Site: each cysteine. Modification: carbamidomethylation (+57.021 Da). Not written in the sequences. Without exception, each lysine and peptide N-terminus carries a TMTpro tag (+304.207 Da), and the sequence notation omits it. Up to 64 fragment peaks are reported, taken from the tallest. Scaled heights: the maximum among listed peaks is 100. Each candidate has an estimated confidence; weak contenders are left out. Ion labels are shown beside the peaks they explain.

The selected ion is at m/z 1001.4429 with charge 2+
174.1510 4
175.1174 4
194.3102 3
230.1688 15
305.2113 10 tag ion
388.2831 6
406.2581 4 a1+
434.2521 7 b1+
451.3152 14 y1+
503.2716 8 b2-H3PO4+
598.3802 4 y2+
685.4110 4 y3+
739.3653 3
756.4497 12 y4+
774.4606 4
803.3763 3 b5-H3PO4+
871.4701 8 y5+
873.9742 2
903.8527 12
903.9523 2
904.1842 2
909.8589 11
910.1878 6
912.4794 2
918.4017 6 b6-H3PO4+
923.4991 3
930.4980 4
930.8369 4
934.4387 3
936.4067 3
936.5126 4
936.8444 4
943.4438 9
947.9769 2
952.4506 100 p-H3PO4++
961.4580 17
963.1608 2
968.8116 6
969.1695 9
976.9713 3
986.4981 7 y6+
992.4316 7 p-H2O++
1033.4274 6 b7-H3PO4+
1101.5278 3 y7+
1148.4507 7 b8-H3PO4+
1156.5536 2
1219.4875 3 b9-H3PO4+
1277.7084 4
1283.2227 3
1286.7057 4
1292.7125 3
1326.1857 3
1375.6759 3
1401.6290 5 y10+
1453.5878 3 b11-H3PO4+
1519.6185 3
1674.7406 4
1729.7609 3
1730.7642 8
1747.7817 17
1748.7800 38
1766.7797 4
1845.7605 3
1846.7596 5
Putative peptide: ES(ph)GNEDDDASFK
Assignment confidence: secure
Source protein: Eukaryotic translation initiation factor 5B (EIF5B, O60841) | Position in protein: 213-224 | Observed mass: 2000.871 Da | Cleavage: one end was not made by the enzyme | Residues whose order the peaks leave open: G3-E5

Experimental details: The study covers Homo sapiens and Bos taurus. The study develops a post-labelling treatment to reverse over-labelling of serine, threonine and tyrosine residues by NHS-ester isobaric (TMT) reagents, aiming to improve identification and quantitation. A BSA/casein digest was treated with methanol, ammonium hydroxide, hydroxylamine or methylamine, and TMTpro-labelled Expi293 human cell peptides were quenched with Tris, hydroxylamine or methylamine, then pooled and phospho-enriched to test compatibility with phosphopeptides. Sample conditions: strain: Expi293; material: cell line tryptic peptides; treatment: pooled quench conditions; extract: phosphopeptide enriched (Zr IMAC); pooled channels: Tris, hydroxylamine, methylamine quench. Cleavage enzyme: trypsin. MS/MS on Orbitrap Ascend, fragmentation by HCD.